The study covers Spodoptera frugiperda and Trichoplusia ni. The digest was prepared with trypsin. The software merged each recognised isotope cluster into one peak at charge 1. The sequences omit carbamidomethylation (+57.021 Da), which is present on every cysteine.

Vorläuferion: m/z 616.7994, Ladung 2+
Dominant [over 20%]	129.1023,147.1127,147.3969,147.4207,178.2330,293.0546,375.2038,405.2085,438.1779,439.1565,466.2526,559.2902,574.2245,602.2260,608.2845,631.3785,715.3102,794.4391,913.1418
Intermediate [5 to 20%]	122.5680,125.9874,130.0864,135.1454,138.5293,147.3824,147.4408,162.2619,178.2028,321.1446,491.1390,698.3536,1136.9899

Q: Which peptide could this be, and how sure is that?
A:
  DGEHYIINGSK [99%]

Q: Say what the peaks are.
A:
147.1127 y1+
405.2085 y4+
631.3785 y6+
794.4391 y7+
466.2526 y8++
559.2902 y10++
439.1565 b4+
602.2260 b5+
715.3102 b6+
129.1023 y1-H2O+
130.0864 y1-NH3+
574.2245 a5+
608.2845 precursor-NH3++

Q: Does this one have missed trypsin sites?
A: Missed sites: 0.

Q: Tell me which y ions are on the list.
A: y1, y4, y6, y7, y8 and y10.

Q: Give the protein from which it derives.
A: Short/branched chain specific acyl-CoA dehydrogenase, mitochondrial (LOC113505313, A0A7E5WSI0, Trichoplusia ni), residues 178 to 188.

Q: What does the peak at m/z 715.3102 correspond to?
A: Peak at m/z 715.3102, assigned b6+: the first 6 residues (DGEHYI), charge 1+.